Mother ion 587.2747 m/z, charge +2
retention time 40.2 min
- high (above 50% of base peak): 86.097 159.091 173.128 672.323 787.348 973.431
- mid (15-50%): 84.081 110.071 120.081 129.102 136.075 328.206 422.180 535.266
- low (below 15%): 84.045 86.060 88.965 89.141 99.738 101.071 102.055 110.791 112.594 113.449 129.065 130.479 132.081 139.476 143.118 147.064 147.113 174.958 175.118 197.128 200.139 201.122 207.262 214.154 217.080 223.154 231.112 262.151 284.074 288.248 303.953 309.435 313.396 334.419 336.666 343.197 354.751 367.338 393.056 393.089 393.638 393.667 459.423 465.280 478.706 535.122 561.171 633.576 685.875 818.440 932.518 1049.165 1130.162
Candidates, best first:
1) TVWDHLC(cam)SR, 99%
Modified residues: carbamidomethylation on C7
Formula: C50H76N16O15S
Precursor error: -4.1 ppm
Matched intensity: 52%
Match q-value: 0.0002
Protein match: Alpha-1,4 glucan phosphorylase (A0A3Q0KNL7)
Taxon: Schistosoma mansoni
Precursor neutral mass: 1172.535 Da
Residues the ladder does not order: T1-V2
Assignments: 86.097 [imm. L/I] | 110.071 [imm. H] | 159.091 [imm. W] | 173.128 [a2] | 175.118 [y1] | 201.122 [b2] | 262.151 [y2] | 336.666 [y5++] | 422.180 [y3] | 478.706 [y7-NH3++] | 535.266 [y4] | 672.323 [y5] | 787.348 [y6] | 973.431 [y7]

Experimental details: The origin of the sample is Schistosoma mansoni. Recorded for this sample: material: esophageal fragment of adult worm; time: adult, 45 days after mouse infection. Digestion protease: trypsin. Analysis was carried out on Q Exactive HF.